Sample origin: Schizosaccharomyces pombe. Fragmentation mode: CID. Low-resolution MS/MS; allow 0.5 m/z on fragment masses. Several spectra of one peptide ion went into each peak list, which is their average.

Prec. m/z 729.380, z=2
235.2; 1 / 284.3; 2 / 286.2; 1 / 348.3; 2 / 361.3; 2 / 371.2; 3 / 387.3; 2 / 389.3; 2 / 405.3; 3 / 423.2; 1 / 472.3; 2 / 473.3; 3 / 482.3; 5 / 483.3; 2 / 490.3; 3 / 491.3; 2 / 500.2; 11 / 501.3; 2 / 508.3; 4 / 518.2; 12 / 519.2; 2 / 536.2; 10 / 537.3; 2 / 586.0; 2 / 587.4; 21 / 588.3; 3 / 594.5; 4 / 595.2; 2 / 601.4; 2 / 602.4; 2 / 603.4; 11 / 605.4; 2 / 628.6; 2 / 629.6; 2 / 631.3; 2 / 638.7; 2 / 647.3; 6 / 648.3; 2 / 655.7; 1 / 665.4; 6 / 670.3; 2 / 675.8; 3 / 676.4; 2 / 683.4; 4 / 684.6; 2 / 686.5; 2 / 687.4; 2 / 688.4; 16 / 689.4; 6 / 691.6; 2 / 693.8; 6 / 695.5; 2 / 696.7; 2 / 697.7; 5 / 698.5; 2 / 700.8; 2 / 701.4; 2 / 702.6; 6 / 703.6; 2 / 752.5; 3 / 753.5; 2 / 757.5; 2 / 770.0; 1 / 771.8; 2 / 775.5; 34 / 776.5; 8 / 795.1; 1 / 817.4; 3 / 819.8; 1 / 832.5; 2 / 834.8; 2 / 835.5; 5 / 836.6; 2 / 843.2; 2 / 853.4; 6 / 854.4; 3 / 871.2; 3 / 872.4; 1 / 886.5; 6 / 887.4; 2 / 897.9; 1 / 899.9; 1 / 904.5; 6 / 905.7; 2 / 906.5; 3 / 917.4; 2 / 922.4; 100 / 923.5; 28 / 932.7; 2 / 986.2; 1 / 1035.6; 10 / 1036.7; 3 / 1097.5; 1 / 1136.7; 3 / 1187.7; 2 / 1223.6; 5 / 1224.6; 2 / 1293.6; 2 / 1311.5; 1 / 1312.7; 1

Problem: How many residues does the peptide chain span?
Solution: 13 amino acid residues.

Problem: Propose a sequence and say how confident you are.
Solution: FSSTIFSTPELTK (firm, 99%)

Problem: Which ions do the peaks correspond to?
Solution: 405.3 -> b4-H2O, 473.3 -> y4-NH3, 490.3 -> y4, 508.3 -> a5, 518.2 -> b5-H2O, 519.2 -> b5-H2O isotope, 536.2 -> b5, 537.3 -> b5 isotope, 587.4 -> y5, 588.3 -> y5 isotope, 603.4 -> y11-H2O 2+, 665.4 -> b6-H2O, 683.4 -> b6, 684.6 -> b6 isotope, 688.4 -> y6, 689.4 -> y6 isotope, 752.5 -> b7-H2O, 775.5 -> y7, 776.5 -> y7 isotope, 853.4 -> b8-H2O, 854.4 -> b8-H2O isotope, 904.5 -> y8-H2O, 922.4 -> y8, 923.5 -> y8 isotope, 1035.6 -> y9, 1036.7 -> y9 isotope, 1136.7 -> y10, 1223.6 -> y11, 1224.6 -> y11 isotope

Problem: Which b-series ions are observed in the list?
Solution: b5 and b6.

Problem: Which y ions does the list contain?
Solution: y4, y5, y6, y7, y8, y9, y10 and y11.